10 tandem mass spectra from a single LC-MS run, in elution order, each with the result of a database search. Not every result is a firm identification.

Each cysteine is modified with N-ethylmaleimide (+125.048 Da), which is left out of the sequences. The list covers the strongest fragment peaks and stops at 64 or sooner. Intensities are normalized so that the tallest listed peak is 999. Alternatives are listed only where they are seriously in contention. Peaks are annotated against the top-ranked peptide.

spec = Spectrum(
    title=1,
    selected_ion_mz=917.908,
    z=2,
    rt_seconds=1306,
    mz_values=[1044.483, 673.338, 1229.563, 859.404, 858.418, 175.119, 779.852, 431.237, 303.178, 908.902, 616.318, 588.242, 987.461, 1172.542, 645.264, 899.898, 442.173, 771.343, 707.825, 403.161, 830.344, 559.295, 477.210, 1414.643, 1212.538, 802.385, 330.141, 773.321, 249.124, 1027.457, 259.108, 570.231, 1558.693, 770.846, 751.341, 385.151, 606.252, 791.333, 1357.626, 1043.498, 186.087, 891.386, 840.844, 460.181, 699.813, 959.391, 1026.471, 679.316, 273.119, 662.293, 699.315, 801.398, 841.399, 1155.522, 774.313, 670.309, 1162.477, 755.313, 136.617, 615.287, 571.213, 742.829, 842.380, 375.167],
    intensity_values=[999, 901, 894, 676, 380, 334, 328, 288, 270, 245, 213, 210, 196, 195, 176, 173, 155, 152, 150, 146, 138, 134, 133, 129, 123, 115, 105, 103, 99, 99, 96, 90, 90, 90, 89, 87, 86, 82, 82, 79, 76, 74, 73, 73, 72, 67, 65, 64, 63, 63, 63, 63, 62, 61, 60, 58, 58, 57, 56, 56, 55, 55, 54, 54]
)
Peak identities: y10 at 1044.483 | y6 at 673.338 | y12 at 1229.563 | y8 at 858.418 | y1 at 175.119 | y16++ at 779.852 | y3 at 431.237 | y2 at 303.178 | prec-H2O++ at 908.902 | y5 at 616.318 | b6-H2O at 588.242 | y9 at 987.461 | y11 at 1172.542 | b7-H2O at 645.264 | y16-NH3++ at 771.343 | y14++ at 707.825 | b4-H2O at 403.161 | b9-H2O at 830.344 | y4 at 559.295 | y14 at 1414.643 | y12-NH3 at 1212.538 | internal-GSGQ at 330.141 | b8-H2O at 773.321 | a2 at 249.124 | y10-NH3 at 1027.457 | b2-H2O at 259.108 | y16 at 1558.693 | y16-H2O++ at 770.846 | y15++ at 751.341 | b6 at 606.252 | b8 at 791.333 | y13 at 1357.626 | internal-GQ at 186.087 | b5-H2O at 460.181 | y14-NH3++ 13C at 699.813 | b10-H2O at 959.391 | y13++ at 679.316 | internal-SGQ at 273.119 | y14-NH3++ at 699.315 | y7 at 801.398 | y8-NH3 at 841.399 | y11-NH3 at 1155.522 | b8-NH3 at 774.313 | b12 at 1162.477 | y12++ at 615.287 | y15-NH3++ at 742.829
Assignment: EFGSGQGQGQ(deam)GQGGQQQR 0.60; else EFGSGQGQGQGQ(deam)GGQQQR 0.40

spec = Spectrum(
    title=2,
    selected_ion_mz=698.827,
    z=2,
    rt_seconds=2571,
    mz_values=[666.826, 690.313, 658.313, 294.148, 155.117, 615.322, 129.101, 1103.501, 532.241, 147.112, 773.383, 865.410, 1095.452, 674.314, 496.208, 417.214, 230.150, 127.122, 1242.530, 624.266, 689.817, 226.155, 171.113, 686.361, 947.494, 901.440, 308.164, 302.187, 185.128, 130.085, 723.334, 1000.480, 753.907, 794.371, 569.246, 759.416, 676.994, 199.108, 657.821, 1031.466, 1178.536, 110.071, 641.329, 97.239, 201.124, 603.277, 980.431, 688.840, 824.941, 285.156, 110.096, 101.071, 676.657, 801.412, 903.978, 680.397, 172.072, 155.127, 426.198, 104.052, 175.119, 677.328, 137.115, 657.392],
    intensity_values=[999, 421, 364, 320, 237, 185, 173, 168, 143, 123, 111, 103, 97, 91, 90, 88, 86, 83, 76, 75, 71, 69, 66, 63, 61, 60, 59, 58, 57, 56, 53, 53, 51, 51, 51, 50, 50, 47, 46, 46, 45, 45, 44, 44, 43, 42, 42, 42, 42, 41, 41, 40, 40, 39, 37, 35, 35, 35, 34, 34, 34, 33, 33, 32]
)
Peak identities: prec-CH4SO++ at 666.826 | prec-NH3++ at 690.313 | y2 at 294.148 | b1 at 155.117 | y1-H2O at 129.101 | b10 at 1103.501 | b4 at 532.241 | y1 at 147.112 | b7 at 773.383 | y8 at 865.410 | b6 at 674.314 | y4 at 496.208 | b3 at 417.214 | y2-CH4SO at 230.150 | a1 at 127.122 | y11 at 1242.530 | y5 at 624.266 | prec-H2O++ at 689.817 | internal-AV at 171.113 | b8 at 901.440 | b2 at 302.187 | y1-NH3 at 130.085 | y6 at 723.334 | y7 at 794.371 | y10-CH4SO at 1031.466 | y11-CH4SO at 1178.536 | b5 at 603.277 | y9 at 980.431 | b2-NH3 at 285.156 | imm(Q) at 101.071 | y8-CH4SO at 801.412 | imm(M) at 104.052
Assignment: (+26)-KFDDAAVQSDM(ox)K 0.90

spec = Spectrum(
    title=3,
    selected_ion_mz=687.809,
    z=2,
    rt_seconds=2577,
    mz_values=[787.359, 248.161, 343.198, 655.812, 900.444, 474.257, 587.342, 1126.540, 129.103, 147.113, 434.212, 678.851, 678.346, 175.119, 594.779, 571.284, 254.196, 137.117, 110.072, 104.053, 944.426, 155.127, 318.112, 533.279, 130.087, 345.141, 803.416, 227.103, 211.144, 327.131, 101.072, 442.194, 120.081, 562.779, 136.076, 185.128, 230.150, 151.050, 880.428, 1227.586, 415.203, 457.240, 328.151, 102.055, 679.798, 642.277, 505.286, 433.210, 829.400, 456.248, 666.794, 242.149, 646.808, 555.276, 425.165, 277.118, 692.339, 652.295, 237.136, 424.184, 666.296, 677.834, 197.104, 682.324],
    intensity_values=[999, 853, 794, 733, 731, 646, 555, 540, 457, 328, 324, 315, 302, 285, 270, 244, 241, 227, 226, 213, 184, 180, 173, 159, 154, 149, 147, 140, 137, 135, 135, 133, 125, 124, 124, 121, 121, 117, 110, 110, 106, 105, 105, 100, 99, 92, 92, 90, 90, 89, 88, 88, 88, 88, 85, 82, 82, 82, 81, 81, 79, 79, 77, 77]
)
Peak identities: prec-CH4SO++ at 655.812 | y1 at 175.119 | y9++ at 594.779 | imm(H) at 110.072 | imm(M) at 104.053 | y7 at 944.426 | b3 at 318.112 | imm(Q) at 101.072 | y9-CH4SO++ at 562.779 | y7-CH4SO at 880.428 | y6++ at 415.203 | y6 at 829.400 | y5 at 692.339 | y10++ at 652.295
Assignment: ADMIDHQ(deam)QLM(ox)R 0.40; else ADMIDHQQ(deam)LM(ox)R 0.40; else another sequence or form 0.20

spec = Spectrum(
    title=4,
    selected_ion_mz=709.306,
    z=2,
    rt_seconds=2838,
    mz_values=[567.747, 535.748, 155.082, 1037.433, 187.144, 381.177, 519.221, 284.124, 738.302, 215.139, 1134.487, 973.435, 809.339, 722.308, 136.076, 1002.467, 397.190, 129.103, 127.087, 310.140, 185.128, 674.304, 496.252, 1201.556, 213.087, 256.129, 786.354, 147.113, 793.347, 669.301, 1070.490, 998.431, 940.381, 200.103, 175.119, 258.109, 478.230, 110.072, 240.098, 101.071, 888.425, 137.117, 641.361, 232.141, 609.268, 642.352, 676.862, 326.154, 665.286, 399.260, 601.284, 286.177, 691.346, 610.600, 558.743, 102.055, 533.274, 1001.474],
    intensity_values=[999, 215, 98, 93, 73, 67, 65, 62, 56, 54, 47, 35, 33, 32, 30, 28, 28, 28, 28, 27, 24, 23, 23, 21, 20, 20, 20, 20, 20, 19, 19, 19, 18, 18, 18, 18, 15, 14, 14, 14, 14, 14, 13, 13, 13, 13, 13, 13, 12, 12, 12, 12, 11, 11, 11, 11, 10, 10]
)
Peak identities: y12++ at 567.747 | y12-CH4SO++ at 535.748 | b2 at 155.082 | y11 at 1037.433 | b4 at 381.177 | y11++ at 519.221 | b3 at 284.124 | y12 at 1134.487 | y11-CH4SO at 973.435 | y8 at 722.308 | a2 at 127.087 | a3 at 256.129 | y9 at 793.347 | y12-CH4SO at 1070.490 | y10 at 940.381 | y1 at 175.119 | b5 at 478.230 | y2 at 232.141 | y7 at 665.286 | imm(E) at 102.055
Assignment: (+26)-AGEPPM(ox)AGGGMGMGR 0.35; else (+26)-AGEPPMAGGGM(ox)GMGR 0.25; else (+26)-AGEPPMAGGGMGM(ox)GR 0.25

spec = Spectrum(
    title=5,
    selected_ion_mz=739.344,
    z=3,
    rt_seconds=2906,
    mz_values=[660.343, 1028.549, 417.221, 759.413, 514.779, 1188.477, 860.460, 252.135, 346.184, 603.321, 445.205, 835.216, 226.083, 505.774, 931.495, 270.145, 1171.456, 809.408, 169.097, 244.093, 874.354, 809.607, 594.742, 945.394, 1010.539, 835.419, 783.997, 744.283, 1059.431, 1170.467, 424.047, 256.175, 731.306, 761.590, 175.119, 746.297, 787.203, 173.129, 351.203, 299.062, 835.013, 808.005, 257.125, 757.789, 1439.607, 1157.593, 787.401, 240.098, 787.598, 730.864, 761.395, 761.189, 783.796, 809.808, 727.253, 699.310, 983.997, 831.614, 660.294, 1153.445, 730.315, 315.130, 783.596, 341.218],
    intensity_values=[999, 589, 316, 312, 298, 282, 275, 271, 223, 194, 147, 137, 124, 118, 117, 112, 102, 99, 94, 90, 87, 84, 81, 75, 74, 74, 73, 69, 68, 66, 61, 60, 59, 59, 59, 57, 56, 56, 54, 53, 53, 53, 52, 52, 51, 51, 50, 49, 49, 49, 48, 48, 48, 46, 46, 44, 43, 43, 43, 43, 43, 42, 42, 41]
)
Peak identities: y8 at 660.343 | y12 at 1028.549 | y5 at 417.221 | y9 at 759.413 | y12++ at 514.779 | b11 at 1188.477 | y10 at 860.460 | internal-PAT-H2O at 252.135 | y4 at 346.184 | y7 at 603.321 | b4 at 445.205 | y12-H2O++ at 505.774 | y11 at 931.495 | internal-PAT at 270.145 | b11-NH3 at 1171.456 | internal-PA at 169.097 | internal-QN(deam) at 244.093 | b8 at 874.354 | b9 at 945.394 | y12-H2O at 1010.539 | b10 at 1059.431 | b11-H2O at 1170.467 | y1 at 175.119 | b7 at 746.297 | internal-QQ at 257.125 | b14-H2O at 1439.607 | y13 at 1157.593 | internal-GEQ at 315.130
Assignment: TSQQN(deam)GEQANEPATVGSVAGGGR 0.90

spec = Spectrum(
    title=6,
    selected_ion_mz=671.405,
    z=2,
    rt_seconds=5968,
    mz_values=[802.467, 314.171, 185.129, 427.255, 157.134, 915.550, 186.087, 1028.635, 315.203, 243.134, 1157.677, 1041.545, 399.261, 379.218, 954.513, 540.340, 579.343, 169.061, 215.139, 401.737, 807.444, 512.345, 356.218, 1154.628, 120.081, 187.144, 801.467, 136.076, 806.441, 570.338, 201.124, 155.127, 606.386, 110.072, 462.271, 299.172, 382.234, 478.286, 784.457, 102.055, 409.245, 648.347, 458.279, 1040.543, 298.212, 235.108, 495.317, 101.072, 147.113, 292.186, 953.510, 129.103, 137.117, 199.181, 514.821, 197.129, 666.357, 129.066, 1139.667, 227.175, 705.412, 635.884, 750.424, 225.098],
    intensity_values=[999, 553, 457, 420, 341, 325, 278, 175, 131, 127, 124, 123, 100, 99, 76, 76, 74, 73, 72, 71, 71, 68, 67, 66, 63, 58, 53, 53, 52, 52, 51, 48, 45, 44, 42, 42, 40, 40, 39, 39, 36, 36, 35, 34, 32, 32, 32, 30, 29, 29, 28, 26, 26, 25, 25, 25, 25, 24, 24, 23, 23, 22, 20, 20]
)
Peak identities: y7 at 802.467 | b3 at 314.171 | b2 at 185.129 | b4 at 427.255 | a2 at 157.134 | y8 at 915.550 | y9 at 1028.635 | internal-LE at 243.134 | y10 at 1157.677 | a4 at 399.261 | y3 at 379.218 | b5 at 540.340 | y10++ at 579.343 | internal-LE-CO at 215.139 | y7++ at 401.737 | a5 at 512.345 | internal-LEI at 356.218 | y10-H2O++ at 570.338 | y1 at 155.127 | imm(H) at 110.072 | y4 at 478.286 | y7-H2O at 784.457 | imm(E) at 102.055 | b4-H2O at 409.245 | internal-PNLVSH at 648.347 | y8++ at 458.279 | y2 at 292.186 | y1-H2O at 137.117 | internal-IL-CO at 199.181 | y9++ at 514.821 | y10-H2O at 1139.667 | internal-IL at 227.175 | y6 at 705.412 | y11++ at 635.884 | internal-SH at 225.098
Assignment: ALEILPNLVSHK(+8) 0.99

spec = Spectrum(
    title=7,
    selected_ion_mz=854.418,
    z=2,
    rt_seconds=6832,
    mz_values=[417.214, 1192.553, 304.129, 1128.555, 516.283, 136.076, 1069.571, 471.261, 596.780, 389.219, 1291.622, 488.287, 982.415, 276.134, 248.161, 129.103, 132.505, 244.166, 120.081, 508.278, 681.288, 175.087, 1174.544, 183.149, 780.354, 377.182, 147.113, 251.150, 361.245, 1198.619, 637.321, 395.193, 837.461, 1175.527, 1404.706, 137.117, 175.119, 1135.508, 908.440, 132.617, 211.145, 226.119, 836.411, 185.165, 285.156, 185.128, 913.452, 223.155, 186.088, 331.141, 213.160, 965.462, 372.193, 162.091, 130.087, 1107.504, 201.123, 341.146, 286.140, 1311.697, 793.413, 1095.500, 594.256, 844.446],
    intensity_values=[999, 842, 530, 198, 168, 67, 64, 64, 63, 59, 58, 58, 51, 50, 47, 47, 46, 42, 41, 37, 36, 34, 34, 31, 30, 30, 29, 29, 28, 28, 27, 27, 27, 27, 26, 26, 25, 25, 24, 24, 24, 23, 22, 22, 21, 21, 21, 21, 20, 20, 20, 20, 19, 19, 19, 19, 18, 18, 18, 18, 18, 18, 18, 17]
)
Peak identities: b3 at 417.214 | y11 at 1192.553 | b2 at 304.129 | y11-CH4SO at 1128.555 | b4 at 516.283 | imm(Y) at 136.076 | y11++ at 596.780 | a3 at 389.219 | y12 at 1291.622 | a4 at 488.287 | y9 at 982.415 | a2 at 276.134 | y1-H2O at 129.103 | y6 at 681.288 | y11-H2O at 1174.544 | internal-PI-CO at 183.149 | y7 at 780.354 | y1 at 147.113 | y11-NH3 at 1175.527 | y13 at 1404.706 | internal-PI at 211.145 | internal-LV-CO at 185.165 | internal-LV at 213.160 | y3-H2O at 372.193 | a1 at 162.091 | y1-NH3 at 130.087 | internal-IS at 201.123 | y10 at 1095.500 | y5 at 594.256
Assignment: (+26)-YNLVPISDVSGM(ox)ENK 0.90

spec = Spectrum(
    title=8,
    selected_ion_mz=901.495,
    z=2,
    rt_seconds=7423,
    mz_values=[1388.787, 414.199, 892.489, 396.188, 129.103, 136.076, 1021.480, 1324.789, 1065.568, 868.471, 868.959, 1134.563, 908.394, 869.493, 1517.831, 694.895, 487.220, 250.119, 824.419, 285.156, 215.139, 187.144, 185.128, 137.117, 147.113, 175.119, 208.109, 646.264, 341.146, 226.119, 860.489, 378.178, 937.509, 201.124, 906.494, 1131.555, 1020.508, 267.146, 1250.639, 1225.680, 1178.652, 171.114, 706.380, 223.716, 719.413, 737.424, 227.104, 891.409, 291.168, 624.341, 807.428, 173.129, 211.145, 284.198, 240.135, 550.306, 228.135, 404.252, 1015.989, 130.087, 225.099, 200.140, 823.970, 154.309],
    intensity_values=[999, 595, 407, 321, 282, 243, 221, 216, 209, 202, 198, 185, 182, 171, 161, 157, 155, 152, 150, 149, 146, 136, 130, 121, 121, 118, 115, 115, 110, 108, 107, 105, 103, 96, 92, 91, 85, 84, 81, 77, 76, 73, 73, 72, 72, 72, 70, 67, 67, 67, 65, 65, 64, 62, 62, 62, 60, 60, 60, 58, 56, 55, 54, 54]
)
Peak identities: y13 at 1388.787 | b3 at 414.199 | prec-H2O++ at 892.489 | b3-H2O at 396.188 | y1-H2O at 129.103 | y13-CH4SO at 1324.789 | y10 at 1065.568 | prec-CH4SO++ at 869.493 | y14 at 1517.831 | y13++ at 694.895 | y8 at 824.419 | b2 at 285.156 | internal-TL at 215.139 | internal-TL-CO at 187.144 | internal-IA at 185.128 | y1 at 147.113 | y9 at 937.509 | b2-H2O at 267.146 | y11 at 1178.652 | internal-LG at 171.114 | b6-H2O at 719.413 | b6 at 737.424 | internal-EP at 227.104 | y3 at 291.168 | b5 at 624.341 | internal-PL at 211.145 | y4 at 404.252 | y1-NH3 at 130.087
Assignment: (ac)-NKEPLIQIAM(ox)TTLGSK 0.90

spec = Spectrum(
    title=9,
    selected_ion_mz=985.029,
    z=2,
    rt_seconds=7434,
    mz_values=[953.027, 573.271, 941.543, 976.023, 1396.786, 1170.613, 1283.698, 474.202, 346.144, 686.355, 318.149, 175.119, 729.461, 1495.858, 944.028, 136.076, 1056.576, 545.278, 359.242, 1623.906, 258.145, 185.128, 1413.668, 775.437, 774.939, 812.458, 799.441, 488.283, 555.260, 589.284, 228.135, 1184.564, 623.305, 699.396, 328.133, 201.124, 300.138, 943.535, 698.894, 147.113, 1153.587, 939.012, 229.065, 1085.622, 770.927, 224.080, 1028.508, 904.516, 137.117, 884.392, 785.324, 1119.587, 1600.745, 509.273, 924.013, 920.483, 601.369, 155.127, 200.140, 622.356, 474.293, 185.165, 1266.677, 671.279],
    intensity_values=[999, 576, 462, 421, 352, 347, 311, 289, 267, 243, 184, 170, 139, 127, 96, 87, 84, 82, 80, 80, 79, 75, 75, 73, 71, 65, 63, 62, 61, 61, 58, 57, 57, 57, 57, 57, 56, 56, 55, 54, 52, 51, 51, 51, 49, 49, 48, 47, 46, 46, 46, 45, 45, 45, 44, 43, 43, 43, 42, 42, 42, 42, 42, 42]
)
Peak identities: prec-CH4SO++ at 953.027 | b5 at 573.271 | y8 at 941.543 | prec-H2O++ at 976.023 | y12 at 1396.786 | y10 at 1170.613 | y11 at 1283.698 | b4 at 474.202 | b3 at 346.144 | b6 at 686.355 | a3 at 318.149 | y1 at 175.119 | y6 at 729.461 | y13 at 1495.858 | y9 at 1056.576 | a5 at 545.278 | y3 at 359.242 | y14 at 1623.906 | internal-AI at 185.128 | y14++ at 812.458 | b7 at 799.441 | y4 at 488.283 | b5-H2O at 555.260 | internal-VQ at 228.135 | y12++ 13C at 699.396 | b3-H2O at 328.133 | y12++ at 698.894 | y10-NH3 at 1153.587 | b2-H2O at 229.065 | b9 at 1028.508 | b5-CH4SO at 509.273 | y5 at 601.369 | internal-VQ-CO at 200.140 | b6-CH4SO at 622.356 | y11-NH3 at 1266.677
Assignment: (ac)-M(ox)GVQVLINDPDKLEAIR 0.75; else another sequence or form 0.25

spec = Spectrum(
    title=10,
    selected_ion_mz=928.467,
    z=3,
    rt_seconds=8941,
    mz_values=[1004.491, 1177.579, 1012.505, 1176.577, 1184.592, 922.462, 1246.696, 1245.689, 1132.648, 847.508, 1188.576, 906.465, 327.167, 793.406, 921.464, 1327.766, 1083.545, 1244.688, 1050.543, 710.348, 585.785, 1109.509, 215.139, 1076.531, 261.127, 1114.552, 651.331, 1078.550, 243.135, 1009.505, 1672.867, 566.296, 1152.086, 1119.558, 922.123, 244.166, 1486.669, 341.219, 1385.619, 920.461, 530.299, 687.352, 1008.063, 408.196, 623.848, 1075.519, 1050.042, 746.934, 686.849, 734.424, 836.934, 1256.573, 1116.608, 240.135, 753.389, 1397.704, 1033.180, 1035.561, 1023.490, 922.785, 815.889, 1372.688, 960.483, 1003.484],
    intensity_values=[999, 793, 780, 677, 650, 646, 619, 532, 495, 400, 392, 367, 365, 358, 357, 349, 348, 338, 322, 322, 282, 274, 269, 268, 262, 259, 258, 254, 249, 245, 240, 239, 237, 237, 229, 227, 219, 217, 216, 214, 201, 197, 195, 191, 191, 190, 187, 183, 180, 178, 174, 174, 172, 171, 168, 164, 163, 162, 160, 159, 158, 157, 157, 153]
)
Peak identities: prec-NH3+++ 13C at 922.462 | y10 at 1132.648 | y7 at 847.508 | prec-CH4SO+++ at 906.465 | b9 at 1109.509 | y14 at 1672.867 | y19-H2O++ at 1152.086 | prec-NH3+++ at 922.123 | b12 at 1486.669 | b11 at 1385.619 | y6 at 734.424 | y14++ at 836.934 | b10 at 1256.573
Assignment: TTEESLREYFETYGEVLM(ox)AQIKK isolated at M+2 0.90

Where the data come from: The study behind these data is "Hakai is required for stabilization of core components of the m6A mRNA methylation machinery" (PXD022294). The sample was taken from Drosophila melanogaster. The study asks how the E3 ubiquitin ligase Hakai contributes to the m6A mRNA methyltransferase complex in Drosophila S2R+ cells. Proteome analyses compared Hakai-depleted cells with lacZ dsRNA control cells using SILAC forward and reverse label swaps, and label-free proteomes were acquired for control knockdowns. Recorded for this sample: strain: S2R+; material: cells; silac mix: Hakai knockdown (heavy) vs lacZ control knockdown (light), forward. Proteins were cut into peptides with trypsin. Mass spectrometer: Q Exactive Plus. Fragmentation method: HCD.